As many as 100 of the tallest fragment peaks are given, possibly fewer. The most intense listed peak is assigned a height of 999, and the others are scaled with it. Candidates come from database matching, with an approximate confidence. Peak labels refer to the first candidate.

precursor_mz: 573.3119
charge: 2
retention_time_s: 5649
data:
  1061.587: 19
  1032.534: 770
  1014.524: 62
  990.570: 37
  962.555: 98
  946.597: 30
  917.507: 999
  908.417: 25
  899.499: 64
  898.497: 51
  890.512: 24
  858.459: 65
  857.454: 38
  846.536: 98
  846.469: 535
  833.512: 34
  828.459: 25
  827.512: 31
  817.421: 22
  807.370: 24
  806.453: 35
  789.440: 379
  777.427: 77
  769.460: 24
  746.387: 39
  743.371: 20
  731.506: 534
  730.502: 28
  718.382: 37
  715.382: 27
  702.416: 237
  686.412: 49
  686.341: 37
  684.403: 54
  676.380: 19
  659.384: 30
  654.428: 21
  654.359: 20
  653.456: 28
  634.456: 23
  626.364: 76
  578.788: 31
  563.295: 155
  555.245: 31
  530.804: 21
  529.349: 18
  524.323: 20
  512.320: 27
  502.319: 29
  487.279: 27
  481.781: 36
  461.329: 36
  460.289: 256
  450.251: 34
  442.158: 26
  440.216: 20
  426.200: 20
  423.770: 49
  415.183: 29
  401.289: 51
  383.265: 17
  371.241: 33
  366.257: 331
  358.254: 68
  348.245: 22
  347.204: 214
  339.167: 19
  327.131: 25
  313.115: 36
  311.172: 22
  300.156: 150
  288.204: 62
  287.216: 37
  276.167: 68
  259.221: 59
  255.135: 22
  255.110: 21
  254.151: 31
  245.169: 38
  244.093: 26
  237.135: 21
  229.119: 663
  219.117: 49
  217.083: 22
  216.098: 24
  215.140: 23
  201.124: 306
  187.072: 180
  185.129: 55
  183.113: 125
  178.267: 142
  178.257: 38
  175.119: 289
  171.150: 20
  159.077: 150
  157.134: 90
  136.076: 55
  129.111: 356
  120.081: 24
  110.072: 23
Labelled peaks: 175.119 y1 +R, 276.167 y2 +T, 347.204 y3 +A, 460.289 y4 +L, 702.416 y6 +EL, 789.440 y7 +S, 846.469 y8 +G, 917.507 y9 +A, 1032.534 y10 +D, 229.119 b2 +ID, 300.156 b3 +A, 686.341 b7, 684.403 y6-H2O, 828.459 y8-H2O, 899.499 y9-H2O, 450.251 y9-H2O++, 1014.524 y10-H2O, 339.167 b4-H2O, 426.200 b5-H2O, 555.245 b6-H2O, 201.124 a2, 157.134 LA-CO internal, 159.077 DA-CO internal, 185.129 LA internal, 187.072 DA internal, 216.098 AGS internal, 217.083 SE internal, 244.093 DAG internal
Shortlist:
  IDAGSELLATR	99%
Modified residues: none
Elemental formula: C48H84N14O18
Protein match: Probable rRNA (Guanine-N2-)-methyltransferase, small subunit protein (RHE_CH00110, Q2KE01)
Position in protein: 179-189
Organism: Rhizobium etli
Residues the ladder does not order: E6-L7

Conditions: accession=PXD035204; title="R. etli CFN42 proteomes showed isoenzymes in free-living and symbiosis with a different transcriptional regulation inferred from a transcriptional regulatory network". Sample origin: Rhizobium etli CFN 42. Recorded for this sample: strain: CFN42; material: free-living cells; setting: free-living culture; time: 6 h growth; medium: minimal medium with ammonium chloride and succinate. The digesting enzyme was trypsin. Setup: LTQ, HCD.